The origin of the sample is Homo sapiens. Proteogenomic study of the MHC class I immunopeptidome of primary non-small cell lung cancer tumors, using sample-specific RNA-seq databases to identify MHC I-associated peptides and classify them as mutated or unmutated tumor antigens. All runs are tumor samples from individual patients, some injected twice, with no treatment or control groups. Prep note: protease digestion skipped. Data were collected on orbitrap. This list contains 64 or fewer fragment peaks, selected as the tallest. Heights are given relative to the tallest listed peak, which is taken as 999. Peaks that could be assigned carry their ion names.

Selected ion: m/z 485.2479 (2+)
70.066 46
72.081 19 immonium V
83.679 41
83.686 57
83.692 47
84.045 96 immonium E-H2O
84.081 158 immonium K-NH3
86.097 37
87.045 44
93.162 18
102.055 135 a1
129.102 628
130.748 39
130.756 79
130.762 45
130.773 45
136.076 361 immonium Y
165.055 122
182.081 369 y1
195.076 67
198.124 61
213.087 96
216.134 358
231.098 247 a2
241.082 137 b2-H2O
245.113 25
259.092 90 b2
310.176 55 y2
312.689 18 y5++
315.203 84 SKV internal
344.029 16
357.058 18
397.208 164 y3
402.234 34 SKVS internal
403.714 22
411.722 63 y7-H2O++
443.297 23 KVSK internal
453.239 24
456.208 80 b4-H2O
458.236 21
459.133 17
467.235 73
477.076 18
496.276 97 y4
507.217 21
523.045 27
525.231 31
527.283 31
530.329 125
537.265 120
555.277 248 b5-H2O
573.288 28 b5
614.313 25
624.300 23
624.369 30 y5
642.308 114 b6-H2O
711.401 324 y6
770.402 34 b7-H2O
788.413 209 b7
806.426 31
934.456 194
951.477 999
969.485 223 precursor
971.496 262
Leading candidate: EESKVSKY
Probability correct: 99%
Modified residues: none | Matched intensity: 47% | Backbone bonds with an ion: 6 of 7 | Precursor neutral mass: 968.481 Da | Order not fixed by the main ion series: none